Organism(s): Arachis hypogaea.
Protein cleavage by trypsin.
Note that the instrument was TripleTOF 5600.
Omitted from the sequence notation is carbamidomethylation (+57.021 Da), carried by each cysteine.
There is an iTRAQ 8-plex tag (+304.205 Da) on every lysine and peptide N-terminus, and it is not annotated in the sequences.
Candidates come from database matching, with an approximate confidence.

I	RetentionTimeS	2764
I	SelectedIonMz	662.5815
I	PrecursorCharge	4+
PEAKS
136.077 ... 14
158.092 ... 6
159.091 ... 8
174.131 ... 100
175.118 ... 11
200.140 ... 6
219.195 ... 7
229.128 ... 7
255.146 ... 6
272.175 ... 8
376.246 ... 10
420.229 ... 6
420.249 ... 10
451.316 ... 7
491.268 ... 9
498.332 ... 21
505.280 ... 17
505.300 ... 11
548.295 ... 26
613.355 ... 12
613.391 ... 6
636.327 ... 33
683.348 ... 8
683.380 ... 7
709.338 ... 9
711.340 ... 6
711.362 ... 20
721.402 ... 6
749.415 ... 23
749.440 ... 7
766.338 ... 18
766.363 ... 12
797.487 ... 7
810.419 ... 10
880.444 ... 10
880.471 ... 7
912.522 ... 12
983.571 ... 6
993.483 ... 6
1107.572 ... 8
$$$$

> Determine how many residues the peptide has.
Its length is 21 residues.

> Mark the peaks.
y1 +R 175.118 | y2 +P 272.175 | y4 +LL 498.332 | y5 +D 613.355 | y7 +AI 797.487 | y8 +D 912.522 | y9 +A 983.571 | b1 +D 420.229 | b2 +A 491.268 | b3 +G 548.295 | b4 +Y 711.362 | b5 +V 810.419 | y1-NH3 158.092 | y2-NH3 255.146 | imm(Y) 136.077

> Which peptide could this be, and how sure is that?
{"DAGYVENQQQNIADAIDLLPR": "99%"}

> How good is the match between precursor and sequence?
Referenced to the computed m/z of 662.5962, the error is -22.2 ppm.

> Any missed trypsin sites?
Zero.

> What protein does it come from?
MINDY deubiquitinase domain-containing protein (Ahy_B05g079158, A0A444Z918), residues 118 to 138.